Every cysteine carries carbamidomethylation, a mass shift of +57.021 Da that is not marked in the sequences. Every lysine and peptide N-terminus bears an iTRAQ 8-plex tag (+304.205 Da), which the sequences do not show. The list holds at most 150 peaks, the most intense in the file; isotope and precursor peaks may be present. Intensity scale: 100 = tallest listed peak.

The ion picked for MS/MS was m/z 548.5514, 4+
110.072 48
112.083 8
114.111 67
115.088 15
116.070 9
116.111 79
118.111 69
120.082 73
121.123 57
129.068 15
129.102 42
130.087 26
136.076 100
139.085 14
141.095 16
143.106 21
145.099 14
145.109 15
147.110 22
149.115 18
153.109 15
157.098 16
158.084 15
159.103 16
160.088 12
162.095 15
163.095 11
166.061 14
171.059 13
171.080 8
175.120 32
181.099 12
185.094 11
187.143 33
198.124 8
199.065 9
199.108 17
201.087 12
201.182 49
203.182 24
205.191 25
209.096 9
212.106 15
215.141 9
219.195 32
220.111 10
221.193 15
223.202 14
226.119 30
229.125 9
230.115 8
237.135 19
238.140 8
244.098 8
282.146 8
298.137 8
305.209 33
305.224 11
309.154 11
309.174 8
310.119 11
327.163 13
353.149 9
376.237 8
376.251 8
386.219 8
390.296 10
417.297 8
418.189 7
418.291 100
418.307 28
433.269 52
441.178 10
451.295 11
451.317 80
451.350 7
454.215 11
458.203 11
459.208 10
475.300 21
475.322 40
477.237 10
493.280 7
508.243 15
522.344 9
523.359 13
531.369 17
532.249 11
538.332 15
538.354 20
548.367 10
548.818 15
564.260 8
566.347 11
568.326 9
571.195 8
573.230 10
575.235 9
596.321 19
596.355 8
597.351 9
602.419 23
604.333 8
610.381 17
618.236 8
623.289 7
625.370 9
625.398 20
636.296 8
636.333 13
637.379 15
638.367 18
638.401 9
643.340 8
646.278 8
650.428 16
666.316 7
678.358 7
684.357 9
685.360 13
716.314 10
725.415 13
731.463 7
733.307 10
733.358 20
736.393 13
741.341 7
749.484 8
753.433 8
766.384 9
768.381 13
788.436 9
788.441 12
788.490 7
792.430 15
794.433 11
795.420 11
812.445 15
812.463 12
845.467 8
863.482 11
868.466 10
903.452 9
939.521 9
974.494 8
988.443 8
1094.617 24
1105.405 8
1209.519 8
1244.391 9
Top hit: IGYSSPQTLADQSSK isolated at M+1 (70%) or IGYSSPLTLSDQSSK (20%)
Another sequence also explains some of the peaks.
Measured neutral mass: 2190.176 Da (M+1 peak)
Ions assigned (best match): 114.111 = reporter; 116.111 = reporter; 118.111 = reporter; 121.123 = reporter; 136.076 = imm. Y; 309.154 = int(PQT-18); 327.163 = int(PQT); 390.296 = a1; 418.291 = b1; 451.317 = y1; 475.322 = b2; 538.354 = y2; 568.326 = y8-18^2+; 610.381 = a3; 625.370 = y3; 725.415 = b4; 753.433 = y4; 768.381 = y12-17^2+; 794.433 = b5-18; 812.445 = b5; 868.466 = y5; 939.521 = y6

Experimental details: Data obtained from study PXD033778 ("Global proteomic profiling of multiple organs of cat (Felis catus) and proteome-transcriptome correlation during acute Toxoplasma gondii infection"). The sample is from Felis catus. Recorded for this sample: time: 7 days post-infection. Cleavage enzyme: trypsin. Acquisition was done on TripleTOF 5600.